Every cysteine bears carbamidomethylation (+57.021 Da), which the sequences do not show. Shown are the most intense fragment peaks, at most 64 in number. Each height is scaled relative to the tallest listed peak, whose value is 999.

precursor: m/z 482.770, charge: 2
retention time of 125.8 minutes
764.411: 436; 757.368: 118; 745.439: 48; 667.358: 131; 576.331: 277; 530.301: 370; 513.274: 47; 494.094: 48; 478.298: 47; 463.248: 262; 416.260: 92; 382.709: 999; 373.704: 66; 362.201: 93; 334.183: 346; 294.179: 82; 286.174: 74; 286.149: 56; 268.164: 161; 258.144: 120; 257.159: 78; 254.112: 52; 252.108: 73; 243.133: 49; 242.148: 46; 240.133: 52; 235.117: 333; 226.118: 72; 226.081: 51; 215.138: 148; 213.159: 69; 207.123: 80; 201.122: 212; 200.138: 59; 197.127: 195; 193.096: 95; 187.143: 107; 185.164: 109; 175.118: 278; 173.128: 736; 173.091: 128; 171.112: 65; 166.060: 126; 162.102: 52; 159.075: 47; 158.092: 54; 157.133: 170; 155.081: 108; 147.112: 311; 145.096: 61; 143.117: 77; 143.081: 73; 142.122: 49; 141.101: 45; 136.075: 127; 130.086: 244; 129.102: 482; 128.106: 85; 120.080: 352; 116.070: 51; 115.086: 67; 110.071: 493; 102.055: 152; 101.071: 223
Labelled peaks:
175.12,y1
416.26,y3
530.30,y4
667.36,y5
334.18,y5++
764.41,y6
382.71,y6++
201.12,b2
158.09,y1-NH3
286.15,y2-NH3
513.27,y4-NH3
173.13,a2
197.13,int(VP)
207.12,int(PH-CO)
235.12,int(PH)
242.15,int(LQ)
252.11,int(HN)
101.07,imm. Q
110.07,imm. H
Rank 1: TVPHNLQR (confidence 0.99)
Modified residues: none | Monoisotopic mass: 963.5250 Da | Intensity explained: 50% | Cleavages seen: 5 of 7 | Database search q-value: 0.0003 | Protein's organism: Brugia malayi | Precursor neutral mass: 963.525 Da
Probable second peptide in the scan: ITAIENDLITSQK [z=3] - y1 147.11, b2 215.14, b3 286.17, y3 362.20, y4 463.25, y5 576.33, b7 757.37

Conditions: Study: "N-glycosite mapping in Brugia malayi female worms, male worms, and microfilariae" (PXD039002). Source organism: Brugia malayi. Sample details: material: whole worms; time: adult male; treatment: PNGase F deglycosylation in 18O water; extract: total tryptic peptides (no enrichment). Cleaved with trypsin. Spectra from Q Exactive.